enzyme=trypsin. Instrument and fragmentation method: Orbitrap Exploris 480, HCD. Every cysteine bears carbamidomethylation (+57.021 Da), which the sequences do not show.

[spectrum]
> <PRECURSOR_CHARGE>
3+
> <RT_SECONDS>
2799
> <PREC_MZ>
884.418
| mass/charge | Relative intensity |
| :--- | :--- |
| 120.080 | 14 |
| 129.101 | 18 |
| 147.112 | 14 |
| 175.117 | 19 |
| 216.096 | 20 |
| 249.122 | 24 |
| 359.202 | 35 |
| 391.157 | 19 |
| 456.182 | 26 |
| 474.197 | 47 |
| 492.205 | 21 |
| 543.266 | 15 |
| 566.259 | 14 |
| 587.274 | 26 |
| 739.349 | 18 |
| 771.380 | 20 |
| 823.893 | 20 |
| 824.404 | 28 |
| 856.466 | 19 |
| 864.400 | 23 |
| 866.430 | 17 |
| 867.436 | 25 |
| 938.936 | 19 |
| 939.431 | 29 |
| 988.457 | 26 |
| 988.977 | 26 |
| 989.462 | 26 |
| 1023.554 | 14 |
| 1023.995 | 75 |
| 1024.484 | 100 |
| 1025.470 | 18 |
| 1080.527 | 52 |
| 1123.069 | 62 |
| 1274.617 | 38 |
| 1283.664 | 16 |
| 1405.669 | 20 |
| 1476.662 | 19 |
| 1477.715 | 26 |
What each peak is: 175.117: y1, 359.202: y3, 1274.617: y12, 1405.669: y13, 823.893: y16++, 938.936: y18++, 988.457: y19++, 1023.995: y20++, 1080.527: y21++, 391.157: b3, 492.205: b4, 474.197: b4-H2O, 587.274: b5-H2O, 249.122: a2, 216.096: NT internal, 120.080: imm F, 939.431: y18++ isotope
Suggested sequence: EFNTIAVDDGIAMGHGGMLYSLPSR - 0.90
Molecular formula: C115H179N31O37S2 | Monoisotopic mass: 2650.2520 Da | Explained intensity: 48% | Cleavages seen: 10 of 24 | Measured neutral mass: 2650.232 Da